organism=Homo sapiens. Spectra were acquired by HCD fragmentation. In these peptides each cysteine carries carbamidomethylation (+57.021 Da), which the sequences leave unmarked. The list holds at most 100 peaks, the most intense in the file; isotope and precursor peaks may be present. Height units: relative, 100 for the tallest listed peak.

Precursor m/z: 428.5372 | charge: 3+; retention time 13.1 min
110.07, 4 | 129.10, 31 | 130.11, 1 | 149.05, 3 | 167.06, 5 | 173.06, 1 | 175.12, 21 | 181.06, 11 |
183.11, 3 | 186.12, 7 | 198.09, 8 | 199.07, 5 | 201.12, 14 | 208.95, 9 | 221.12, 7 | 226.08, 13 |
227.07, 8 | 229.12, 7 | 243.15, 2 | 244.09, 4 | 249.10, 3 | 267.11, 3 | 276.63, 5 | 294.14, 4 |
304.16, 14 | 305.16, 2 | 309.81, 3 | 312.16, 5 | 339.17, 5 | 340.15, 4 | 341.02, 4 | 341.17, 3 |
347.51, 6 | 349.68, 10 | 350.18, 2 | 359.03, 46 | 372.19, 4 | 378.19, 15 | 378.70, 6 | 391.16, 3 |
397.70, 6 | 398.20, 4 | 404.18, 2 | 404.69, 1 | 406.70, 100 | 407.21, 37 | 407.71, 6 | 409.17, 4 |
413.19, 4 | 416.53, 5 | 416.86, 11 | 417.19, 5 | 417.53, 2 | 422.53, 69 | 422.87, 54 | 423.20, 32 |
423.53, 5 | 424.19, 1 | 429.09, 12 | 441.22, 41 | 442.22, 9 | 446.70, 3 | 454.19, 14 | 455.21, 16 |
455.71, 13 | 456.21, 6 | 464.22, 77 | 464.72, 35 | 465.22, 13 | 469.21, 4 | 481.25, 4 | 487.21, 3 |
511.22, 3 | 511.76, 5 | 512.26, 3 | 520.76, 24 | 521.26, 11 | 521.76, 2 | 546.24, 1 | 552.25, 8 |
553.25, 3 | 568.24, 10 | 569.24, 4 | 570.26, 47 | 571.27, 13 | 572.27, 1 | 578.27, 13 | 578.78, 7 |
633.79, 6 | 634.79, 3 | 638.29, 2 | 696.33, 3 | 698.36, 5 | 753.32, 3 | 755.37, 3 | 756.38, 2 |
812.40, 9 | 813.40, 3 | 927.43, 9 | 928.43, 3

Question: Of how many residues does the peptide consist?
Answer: Residue count: 11.

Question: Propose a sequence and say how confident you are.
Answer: QDLDGGKEHER
Probability correct: 0.99
Competing matches: n/a

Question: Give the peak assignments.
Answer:
m/z 110.07: imm(H)
m/z 173.06: internal DG
m/z 175.12: y1+
m/z 186.12: internal GK
m/z 201.12: internal DL-CO
m/z 221.12: y3++
m/z 226.08: b2-H2O+
m/z 227.07: b2-NH3+
m/z 229.12: internal DL
m/z 243.15: internal GGK
m/z 244.09: b2+
m/z 249.10: internal EH-H2O
m/z 267.11: internal EH
m/z 276.63: y4-H2O++
m/z 304.16: y2+
m/z 305.16: y2+ iso1
m/z 309.81: y8+++
m/z 339.17: b3-H2O+
m/z 340.15: b3-NH3+
m/z 341.17: y5-NH3++
m/z 347.51: y9+++
m/z 349.68: y5++
m/z 350.18: y5++ iso1
m/z 372.19: internal GGKE
m/z 378.19: y6++
m/z 378.70: y6++ iso1
m/z 397.70: y7-H2O++
m/z 398.20: y7-NH3++
m/z 406.70: y7++
m/z 407.21: y7++ iso1
m/z 407.71: y7++ iso2
m/z 413.19: b8-H2O++
m/z 422.53: p-H2O+++
m/z 422.87: p-H2O+++ iso1
m/z 423.20: p-H2O+++ iso2
m/z 423.53: p-H2O+++ iso3
m/z 424.19: y3-NH3+
m/z 441.22: y3+
m/z 442.22: y3+ iso1
m/z 454.19: b4-H2O+
m/z 455.21: y8-H2O++
m/z 455.71: y8-NH3++
m/z 456.21: y8-NH3++ iso1
m/z 464.22: y8++
m/z 464.72: y8++ iso1
m/z 465.22: y8++ iso2
m/z 511.22: b5-H2O+
m/z 511.76: y9-H2O++
m/z 512.26: y9-H2O++ iso1
m/z 520.76: y9++
m/z 521.26: y9++ iso1
m/z 521.76: y9++ iso2
m/z 546.24: b10-H2O++
m/z 552.25: y4-H2O+
m/z 553.25: y4-H2O+ iso1
m/z 568.24: b6-H2O+
m/z 569.24: b6-H2O+ iso1
m/z 570.26: y4+
m/z 571.27: y4+ iso1
m/z 572.27: y4+ iso2
m/z 578.27: y10++
m/z 578.78: y10++ iso1
m/z 696.33: b7-H2O+
m/z 698.36: y5+
m/z 755.37: y6+
m/z 756.38: y6+ iso1
m/z 812.40: y7+
m/z 813.40: y7+ iso1
m/z 927.43: y8+
m/z 928.43: y8+ iso1